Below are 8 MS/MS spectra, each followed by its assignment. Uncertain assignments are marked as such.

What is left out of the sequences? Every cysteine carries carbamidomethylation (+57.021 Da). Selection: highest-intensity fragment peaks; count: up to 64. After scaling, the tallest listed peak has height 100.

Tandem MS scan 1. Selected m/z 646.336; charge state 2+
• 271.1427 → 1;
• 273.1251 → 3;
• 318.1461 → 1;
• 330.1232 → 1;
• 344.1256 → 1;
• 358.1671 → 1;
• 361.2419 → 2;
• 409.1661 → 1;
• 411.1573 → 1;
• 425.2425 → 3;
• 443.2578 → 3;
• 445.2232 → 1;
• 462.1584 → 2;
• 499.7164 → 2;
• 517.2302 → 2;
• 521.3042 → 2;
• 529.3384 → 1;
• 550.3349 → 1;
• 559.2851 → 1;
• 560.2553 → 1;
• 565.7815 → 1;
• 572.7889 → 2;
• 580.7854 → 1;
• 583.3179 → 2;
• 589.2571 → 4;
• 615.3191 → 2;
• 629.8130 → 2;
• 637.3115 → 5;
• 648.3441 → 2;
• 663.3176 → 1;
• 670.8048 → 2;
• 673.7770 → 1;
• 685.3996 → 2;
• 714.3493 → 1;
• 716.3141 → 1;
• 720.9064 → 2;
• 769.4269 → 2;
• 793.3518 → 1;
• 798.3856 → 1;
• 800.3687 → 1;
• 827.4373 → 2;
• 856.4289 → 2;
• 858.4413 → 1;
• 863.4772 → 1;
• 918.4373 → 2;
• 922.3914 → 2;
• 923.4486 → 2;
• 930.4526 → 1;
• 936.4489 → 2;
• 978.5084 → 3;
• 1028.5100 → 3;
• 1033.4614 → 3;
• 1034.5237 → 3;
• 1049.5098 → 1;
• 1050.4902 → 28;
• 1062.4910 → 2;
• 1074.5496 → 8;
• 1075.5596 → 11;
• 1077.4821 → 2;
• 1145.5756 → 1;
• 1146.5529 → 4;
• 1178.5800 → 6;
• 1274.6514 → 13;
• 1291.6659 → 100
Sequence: LKNSLFEYQK with a sodium ion in place of a proton (+21.982 Da); the site is not settled
Confidence in the match: 0.90
Alternative assignments: none in contention
Ions assigned:
m/z 425.2425: b4-H2O
m/z 443.2578: b4
m/z 517.2302: y8-NH3++
m/z 580.7854: y9-H2O++
m/z 589.2571: y4
m/z 685.3996: b6-H2O
m/z 918.4373: y7-H2O
m/z 936.4489: y7
m/z 1033.4614: y8-NH3
m/z 1050.4902: y8
m/z 1145.5756: b9
m/z 1178.5800: y9
m/z 1291.6659: precursor

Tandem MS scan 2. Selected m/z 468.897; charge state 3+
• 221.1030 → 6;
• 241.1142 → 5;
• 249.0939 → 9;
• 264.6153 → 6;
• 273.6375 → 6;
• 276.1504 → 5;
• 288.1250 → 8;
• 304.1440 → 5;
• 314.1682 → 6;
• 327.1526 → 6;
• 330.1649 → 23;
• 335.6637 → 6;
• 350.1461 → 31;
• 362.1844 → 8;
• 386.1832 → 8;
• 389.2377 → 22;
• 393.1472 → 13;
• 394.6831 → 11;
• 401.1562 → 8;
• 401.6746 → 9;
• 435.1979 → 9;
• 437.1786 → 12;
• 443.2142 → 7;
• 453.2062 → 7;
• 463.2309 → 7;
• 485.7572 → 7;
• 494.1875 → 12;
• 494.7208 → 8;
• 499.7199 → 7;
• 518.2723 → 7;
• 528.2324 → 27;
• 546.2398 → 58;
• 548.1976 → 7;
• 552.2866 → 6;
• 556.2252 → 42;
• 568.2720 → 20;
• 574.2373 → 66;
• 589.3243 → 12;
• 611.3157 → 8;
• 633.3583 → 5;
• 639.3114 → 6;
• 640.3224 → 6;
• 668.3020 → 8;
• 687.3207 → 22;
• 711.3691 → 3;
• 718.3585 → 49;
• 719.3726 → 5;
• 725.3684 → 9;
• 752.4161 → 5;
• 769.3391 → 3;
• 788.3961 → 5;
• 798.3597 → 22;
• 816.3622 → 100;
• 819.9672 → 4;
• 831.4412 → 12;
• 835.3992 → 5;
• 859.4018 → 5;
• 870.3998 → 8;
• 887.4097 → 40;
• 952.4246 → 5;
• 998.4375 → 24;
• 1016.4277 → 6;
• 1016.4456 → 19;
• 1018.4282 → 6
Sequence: [-18.0106]-EHTSHLEAELEK
Confidence in the match: 0.70
Alternative assignments: none in contention
Ions assigned:
m/z 221.1030: a2
m/z 249.0939: b2
m/z 276.1504: y2
m/z 314.1682: internal LEA
m/z 350.1461: b3
m/z 389.2377: y3
m/z 435.1979: b8-H2O++
m/z 437.1786: b4
m/z 443.2142: internal LEAE
m/z 499.7199: b9-H2O++
m/z 518.2723: y4
m/z 546.2398: a5
m/z 556.2252: b5-H2O
m/z 574.2373: b5
m/z 589.3243: y5
m/z 687.3207: b6
m/z 718.3585: y6
m/z 798.3597: b7-H2O
m/z 816.3622: b7
m/z 831.4412: y7
m/z 859.4018: a8
m/z 887.4097: b8
m/z 998.4375: b9-H2O
m/z 1016.4456: b9

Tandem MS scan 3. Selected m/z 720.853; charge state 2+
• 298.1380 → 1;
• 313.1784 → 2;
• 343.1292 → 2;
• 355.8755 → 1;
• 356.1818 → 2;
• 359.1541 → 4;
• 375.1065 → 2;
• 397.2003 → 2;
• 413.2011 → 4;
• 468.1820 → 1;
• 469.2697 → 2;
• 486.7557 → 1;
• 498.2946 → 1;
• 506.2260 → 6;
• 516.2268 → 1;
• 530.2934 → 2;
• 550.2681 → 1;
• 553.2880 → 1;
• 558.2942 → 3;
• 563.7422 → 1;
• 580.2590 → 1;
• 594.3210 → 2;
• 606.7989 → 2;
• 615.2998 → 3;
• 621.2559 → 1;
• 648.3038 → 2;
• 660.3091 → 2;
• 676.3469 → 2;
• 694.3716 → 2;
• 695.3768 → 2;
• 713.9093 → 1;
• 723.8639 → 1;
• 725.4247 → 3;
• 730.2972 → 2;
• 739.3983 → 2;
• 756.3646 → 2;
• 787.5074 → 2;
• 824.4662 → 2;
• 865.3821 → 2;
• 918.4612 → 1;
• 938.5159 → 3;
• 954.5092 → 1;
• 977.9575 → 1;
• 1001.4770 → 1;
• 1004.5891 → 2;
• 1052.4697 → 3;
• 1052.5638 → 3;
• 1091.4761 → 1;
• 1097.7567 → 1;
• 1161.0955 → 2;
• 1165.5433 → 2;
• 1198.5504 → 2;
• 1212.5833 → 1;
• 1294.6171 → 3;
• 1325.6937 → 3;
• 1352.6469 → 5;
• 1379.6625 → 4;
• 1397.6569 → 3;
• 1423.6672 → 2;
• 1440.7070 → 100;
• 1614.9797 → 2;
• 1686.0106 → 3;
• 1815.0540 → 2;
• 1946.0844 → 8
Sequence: DICNDVLSLLEK plus a sodium ion in place of a proton (+21.982 Da), site not determined
Confidence in the match: 0.40
Alternative assignments: none in contention
Ions assigned:
m/z 298.1380: y2
m/z 594.3210: y5-NH3
m/z 606.7989: y10++
m/z 938.5159: y8
m/z 1052.5638: y9
m/z 1212.5833: y10
m/z 1294.6171: b11
m/z 1325.6937: y11
m/z 1440.7070: precursor

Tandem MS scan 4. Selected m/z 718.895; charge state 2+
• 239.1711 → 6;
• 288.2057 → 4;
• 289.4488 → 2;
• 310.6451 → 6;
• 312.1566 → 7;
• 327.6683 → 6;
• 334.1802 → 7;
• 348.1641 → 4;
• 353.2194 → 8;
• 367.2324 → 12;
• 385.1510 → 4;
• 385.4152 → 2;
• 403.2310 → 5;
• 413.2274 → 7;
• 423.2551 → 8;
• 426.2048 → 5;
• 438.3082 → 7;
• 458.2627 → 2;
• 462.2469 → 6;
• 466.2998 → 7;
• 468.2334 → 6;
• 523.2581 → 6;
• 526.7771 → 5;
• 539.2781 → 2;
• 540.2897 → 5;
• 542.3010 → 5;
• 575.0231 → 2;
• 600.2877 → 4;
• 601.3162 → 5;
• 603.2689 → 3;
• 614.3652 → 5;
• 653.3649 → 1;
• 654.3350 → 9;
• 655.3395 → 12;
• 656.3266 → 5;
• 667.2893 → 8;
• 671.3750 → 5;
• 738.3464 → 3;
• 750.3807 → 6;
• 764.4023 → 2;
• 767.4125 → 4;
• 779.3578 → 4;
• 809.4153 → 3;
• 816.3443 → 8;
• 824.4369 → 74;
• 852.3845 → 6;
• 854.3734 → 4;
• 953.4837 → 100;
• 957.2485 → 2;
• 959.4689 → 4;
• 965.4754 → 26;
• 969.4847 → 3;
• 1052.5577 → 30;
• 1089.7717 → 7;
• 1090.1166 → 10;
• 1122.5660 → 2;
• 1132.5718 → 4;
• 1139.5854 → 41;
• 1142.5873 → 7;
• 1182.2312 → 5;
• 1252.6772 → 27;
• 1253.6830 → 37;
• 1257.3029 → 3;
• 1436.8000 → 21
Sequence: AIISVEGINHDIR
Confidence in the match: 0.99
Alternative assignments: none in contention
Ions assigned:
m/z 288.2057: y2
m/z 367.2324: b4-H2O
m/z 403.2310: y3
m/z 466.2998: b5-H2O
m/z 468.2334: y8-H2O++
m/z 523.2581: y4-NH3
m/z 526.7771: y9++
m/z 540.2897: y4
m/z 654.3350: y5
m/z 750.3807: y6-NH3
m/z 767.4125: y6
m/z 824.4369: y7
m/z 953.4837: y8
m/z 1052.5577: y9
m/z 1122.5660: y10-NH3
m/z 1132.5718: b11-NH3
m/z 1139.5854: y10
m/z 1252.6772: y11
m/z 1253.6830: y11 isotope
m/z 1436.8000: precursor

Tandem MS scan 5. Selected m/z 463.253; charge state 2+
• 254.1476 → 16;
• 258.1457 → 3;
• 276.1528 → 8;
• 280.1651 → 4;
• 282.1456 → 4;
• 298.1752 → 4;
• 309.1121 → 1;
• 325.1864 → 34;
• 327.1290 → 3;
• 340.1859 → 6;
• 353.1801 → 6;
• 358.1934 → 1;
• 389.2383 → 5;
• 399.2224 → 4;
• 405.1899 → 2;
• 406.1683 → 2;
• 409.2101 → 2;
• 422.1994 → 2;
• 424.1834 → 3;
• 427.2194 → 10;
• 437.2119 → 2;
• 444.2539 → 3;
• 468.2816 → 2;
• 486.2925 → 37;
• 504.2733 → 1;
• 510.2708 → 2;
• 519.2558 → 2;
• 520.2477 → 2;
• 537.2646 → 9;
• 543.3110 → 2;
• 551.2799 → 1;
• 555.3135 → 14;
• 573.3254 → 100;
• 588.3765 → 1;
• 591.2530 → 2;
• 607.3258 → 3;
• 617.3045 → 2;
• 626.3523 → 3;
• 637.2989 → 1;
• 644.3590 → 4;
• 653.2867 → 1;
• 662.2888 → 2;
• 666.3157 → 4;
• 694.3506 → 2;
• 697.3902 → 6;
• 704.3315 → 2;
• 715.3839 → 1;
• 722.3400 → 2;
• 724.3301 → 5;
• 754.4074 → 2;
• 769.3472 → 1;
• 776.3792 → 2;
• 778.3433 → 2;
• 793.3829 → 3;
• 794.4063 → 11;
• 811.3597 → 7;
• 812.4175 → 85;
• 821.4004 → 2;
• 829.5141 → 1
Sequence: ID[-18.0106]AASPLEK
Confidence in the match: 0.85
Alternative assignments: none in contention
Ions assigned:
m/z 254.1476: a3
m/z 258.1457: y2-H2O
m/z 276.1528: y2
m/z 280.1651: internal SPL-H2O
m/z 282.1456: b3
m/z 298.1752: internal SPL
m/z 325.1864: a4
m/z 327.1290: internal D[-18.0106]AAS
m/z 340.1859: internal PLE
m/z 353.1801: b4
m/z 389.2383: y3
m/z 422.1994: b5-H2O
m/z 427.2194: internal SPLE
m/z 468.2816: y4-H2O
m/z 486.2925: y4
m/z 519.2558: b6-H2O
m/z 537.2646: b6
m/z 555.3135: y5-H2O
m/z 573.3254: y5
m/z 626.3523: y6-H2O
m/z 644.3590: y6
m/z 697.3902: y7-H2O
m/z 794.4063: y8-H2O
m/z 812.4175: y8

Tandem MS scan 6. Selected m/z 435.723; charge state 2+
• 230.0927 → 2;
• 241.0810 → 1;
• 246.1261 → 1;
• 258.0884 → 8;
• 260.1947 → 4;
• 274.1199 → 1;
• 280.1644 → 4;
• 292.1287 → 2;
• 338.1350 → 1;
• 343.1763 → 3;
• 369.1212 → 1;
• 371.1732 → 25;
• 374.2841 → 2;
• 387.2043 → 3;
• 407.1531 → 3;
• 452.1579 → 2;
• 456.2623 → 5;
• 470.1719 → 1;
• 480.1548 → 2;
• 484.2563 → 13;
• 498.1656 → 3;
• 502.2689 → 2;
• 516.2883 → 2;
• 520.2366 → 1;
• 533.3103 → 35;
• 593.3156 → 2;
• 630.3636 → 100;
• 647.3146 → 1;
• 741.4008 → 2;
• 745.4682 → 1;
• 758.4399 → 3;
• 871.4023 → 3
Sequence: EE[-18.0106]PCLLK
Confidence in the match: 0.50
Alternative assignments: E[-18.0106]EPCLLK 0.40
Ions assigned for the first candidate:
m/z 241.0810: b2
m/z 246.1261: internal CL-CO
m/z 258.0884: internal PC
m/z 260.1947: y2
m/z 274.1199: internal CL
m/z 338.1350: b3
m/z 369.1212: internal E[-18.0106]PC
m/z 371.1732: internal PCL
m/z 387.2043: internal CLL
m/z 470.1719: a4
m/z 480.1548: b4-H2O
m/z 484.2563: internal PCLL
m/z 498.1656: b4
m/z 516.2883: y4-NH3
m/z 533.3103: y4
m/z 630.3636: y5
m/z 741.4008: y6

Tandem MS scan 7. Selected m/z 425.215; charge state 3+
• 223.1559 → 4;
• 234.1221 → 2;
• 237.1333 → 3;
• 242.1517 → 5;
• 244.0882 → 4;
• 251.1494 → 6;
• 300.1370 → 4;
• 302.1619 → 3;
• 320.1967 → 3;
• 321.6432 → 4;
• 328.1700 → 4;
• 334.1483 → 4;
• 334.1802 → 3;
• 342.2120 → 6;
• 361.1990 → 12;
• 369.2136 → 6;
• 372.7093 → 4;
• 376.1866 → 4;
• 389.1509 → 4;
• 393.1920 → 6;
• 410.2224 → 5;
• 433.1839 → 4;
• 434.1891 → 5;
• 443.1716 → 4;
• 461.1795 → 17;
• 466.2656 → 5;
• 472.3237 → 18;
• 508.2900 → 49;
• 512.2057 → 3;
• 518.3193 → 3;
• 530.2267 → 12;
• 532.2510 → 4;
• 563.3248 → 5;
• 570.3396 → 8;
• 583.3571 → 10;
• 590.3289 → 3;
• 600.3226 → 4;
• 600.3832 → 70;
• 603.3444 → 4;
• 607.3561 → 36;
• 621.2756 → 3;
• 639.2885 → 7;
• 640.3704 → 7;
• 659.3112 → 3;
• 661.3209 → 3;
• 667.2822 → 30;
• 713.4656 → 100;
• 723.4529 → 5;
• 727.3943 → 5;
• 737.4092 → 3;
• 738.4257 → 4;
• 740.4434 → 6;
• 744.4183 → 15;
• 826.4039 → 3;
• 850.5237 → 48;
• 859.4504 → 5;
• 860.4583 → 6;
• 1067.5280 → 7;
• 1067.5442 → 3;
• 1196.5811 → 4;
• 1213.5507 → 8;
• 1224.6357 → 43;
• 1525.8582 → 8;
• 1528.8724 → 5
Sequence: S[-18.0106]FTPDHVVYAR
Confidence in the match: 0.20
Alternative assignments: SFT[-18.0106]PDHVVYAR 0.20
Ions assigned for the first candidate:
m/z 300.1370: b3-H2O
m/z 334.1483: b6++
m/z 334.1802: internal VYA
m/z 372.7093: y6++
m/z 508.2900: y4
m/z 512.2057: b5-H2O
m/z 530.2267: b5
m/z 590.3289: y5-NH3
m/z 607.3561: y5
m/z 639.2885: a6
m/z 667.2822: b6
m/z 727.3943: y6-NH3
m/z 744.4183: y6
m/z 859.4504: y7

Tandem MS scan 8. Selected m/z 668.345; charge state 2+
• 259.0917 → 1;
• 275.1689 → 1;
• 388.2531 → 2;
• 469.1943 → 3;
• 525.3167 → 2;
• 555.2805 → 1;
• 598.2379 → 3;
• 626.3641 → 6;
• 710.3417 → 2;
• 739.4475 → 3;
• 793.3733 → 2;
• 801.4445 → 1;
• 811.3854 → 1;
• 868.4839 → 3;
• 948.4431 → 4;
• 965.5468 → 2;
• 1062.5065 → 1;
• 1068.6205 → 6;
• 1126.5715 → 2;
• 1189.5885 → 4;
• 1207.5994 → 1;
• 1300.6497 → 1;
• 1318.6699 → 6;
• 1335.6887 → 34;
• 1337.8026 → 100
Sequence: QVEEE[-18.0106]LTHLQK
Confidence in the match: 0.25
Alternative assignments: QVE[-18.0106]EELTHLQK 0.25; QVEE[-18.0106]ELTHLQK 0.25
Ions assigned for the first candidate:
m/z 275.1689: y2
m/z 388.2531: y3
m/z 469.1943: b4-NH3
m/z 525.3167: y4
m/z 626.3641: y5
m/z 710.3417: b6
m/z 739.4475: y6
m/z 793.3733: b7-H2O
m/z 811.3854: b7
m/z 948.4431: b8
m/z 1189.5885: b10
m/z 1335.6887: precursor

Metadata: The sample was taken from Homo sapiens. The study examines how metabolic syndrome relates to restenosis after stenting in peripheral arterial disease, profiling the proteome and lysine 2-hydroxyisobutyrylation (Khib) in human femoral artery tissue. Whole-proteome and Khib-modified peptide analyses were performed on restenotic vessels from patients with and without metabolic syndrome. Tissue ground in liquid nitrogen, lysed in Triton X-100 buffer with protease inhibitors, acetone precipitated, trypsin digested, reduced and alkylated, desalted on Strata X SPE; Khib peptide enrichment for the modification analysis; timsTOF Pro LC-MS/MS. Proteins were proteolysed with trypsin. The instrument in this experiment was timsTOF Pro. Fragments with a clear isotope pattern were recalculated as singly charged ions.